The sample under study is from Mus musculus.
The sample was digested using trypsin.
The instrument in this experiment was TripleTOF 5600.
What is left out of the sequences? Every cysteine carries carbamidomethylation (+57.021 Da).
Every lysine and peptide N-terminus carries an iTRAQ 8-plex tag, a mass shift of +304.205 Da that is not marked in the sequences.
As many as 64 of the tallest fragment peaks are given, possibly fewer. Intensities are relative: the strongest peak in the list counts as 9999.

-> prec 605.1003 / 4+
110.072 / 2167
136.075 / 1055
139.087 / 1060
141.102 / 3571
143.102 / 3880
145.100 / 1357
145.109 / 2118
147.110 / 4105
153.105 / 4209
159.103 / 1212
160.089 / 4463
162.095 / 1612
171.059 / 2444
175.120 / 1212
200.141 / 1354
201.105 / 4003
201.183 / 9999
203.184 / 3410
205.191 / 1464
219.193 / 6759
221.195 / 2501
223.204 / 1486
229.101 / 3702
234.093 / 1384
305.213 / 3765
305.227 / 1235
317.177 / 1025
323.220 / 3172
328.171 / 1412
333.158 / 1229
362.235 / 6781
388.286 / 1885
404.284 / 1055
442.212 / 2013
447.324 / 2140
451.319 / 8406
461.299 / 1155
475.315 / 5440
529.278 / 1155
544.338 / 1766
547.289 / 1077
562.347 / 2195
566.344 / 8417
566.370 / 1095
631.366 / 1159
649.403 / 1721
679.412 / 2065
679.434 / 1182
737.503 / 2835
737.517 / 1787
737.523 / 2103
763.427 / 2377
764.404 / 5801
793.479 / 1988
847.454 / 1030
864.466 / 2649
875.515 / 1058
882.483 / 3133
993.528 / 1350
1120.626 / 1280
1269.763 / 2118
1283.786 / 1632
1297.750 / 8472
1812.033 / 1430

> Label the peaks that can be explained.
ion	m/z
b7	1297.750
y2	566.344
y1	451.319
b1	362.235
b5	764.404
b2	475.315
cleaved tag	305.213
b9²⁺	763.427
b3	562.347
a2	447.324
a7	1269.763
internal PMVN	442.212
y4	793.479
b3-H2O	544.338
y7	1120.626
y3	679.434
b4-H2O	631.366
y5-NH3	875.515
b6-H2O	847.454

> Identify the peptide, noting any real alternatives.
1. GLSSDTKPMVNLDK - firm, 99%

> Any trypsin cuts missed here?
None.

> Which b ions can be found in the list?
b1, b2, b3, b5, b7 and b9.

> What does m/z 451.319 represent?
m/z 451.319: y1, the last residue (K), charge 1+.

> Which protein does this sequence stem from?
SAP domain-containing ribonucleoprotein (Sarnp, Q9D1J3), residues 136 to 149.